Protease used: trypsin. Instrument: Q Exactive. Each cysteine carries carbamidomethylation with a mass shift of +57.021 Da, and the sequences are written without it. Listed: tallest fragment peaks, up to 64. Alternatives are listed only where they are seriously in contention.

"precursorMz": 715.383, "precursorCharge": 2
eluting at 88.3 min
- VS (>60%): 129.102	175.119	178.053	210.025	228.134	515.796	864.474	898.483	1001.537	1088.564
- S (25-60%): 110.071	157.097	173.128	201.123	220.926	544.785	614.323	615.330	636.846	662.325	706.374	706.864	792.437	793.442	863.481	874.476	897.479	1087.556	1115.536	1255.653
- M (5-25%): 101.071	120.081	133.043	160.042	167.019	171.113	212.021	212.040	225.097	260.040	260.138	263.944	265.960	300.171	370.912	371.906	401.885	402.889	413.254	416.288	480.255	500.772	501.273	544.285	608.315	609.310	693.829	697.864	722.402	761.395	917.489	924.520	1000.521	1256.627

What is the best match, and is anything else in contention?
GVGADRLVGVAMER
Certainty: confident, 99%
Next best: none

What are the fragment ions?
y1 175.119 | y6 662.325 | y7 761.395 | y8 874.476 | y9^2 515.796 | b2 157.097 | b10 924.520 | b13 1255.653 | y12-NH3 1256.627 | a2 129.102 | parent-H2O^2 706.374 | parent-NH3^2 706.864
Apparently also in the isolation window: GVAISHAALAQFSR (2+, m/z 714.39): b3 228.134 | y5 608.315 | y7 792.437 | y10 1087.556